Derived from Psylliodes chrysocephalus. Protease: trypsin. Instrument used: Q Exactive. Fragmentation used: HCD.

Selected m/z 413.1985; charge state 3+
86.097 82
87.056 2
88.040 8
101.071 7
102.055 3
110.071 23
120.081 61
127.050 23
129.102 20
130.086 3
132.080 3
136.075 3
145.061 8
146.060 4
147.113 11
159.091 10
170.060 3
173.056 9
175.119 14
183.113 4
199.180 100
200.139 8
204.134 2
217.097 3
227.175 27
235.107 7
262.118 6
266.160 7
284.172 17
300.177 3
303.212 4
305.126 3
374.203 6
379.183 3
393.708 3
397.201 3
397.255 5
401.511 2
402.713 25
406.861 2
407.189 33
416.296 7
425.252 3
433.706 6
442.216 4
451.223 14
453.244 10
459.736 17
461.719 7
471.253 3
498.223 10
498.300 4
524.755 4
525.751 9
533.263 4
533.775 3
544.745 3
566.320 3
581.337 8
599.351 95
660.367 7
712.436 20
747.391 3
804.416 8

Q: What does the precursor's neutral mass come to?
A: It comes to 1236.574 Da, via (m/z − 1.00728) × 3.

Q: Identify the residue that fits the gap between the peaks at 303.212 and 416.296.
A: Observed 113.084, residue mass 113.084, matched to leucine or isoleucine (L/I).

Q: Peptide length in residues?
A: Its length is 11 residues.

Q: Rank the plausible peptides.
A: GDFNGSDEIKR (99%)

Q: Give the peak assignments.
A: 86.097 (L/I immonium), 87.056 (N immonium), 88.040 (D immonium), 102.055 (E immonium), 120.081 (F immonium), 145.061 (a2), 173.056 (b2), 175.119 (y1), 200.139 (y3-NH3 2+), 303.212 (y2), 374.203 (y6 2+), 393.708 (y7-H2O 2+), 402.713 (y7 2+), 407.189 (p-H2O 3+), 416.296 (y3), 451.223 (y8-NH3 2+), 459.736 (y8 2+), 524.755 (y9-NH3 2+), 533.263 (y9 2+), 660.367 (y5), 747.391 (y6), 804.416 (y7)
Probably co-isolated: IITTLHK, 2+, precursor 413.26. Ions: 147.113 (y1), 227.175 (b2), 284.172 (y2), 397.255 (y3), 498.300 (y4), 599.351 (y5), 712.436 (y6)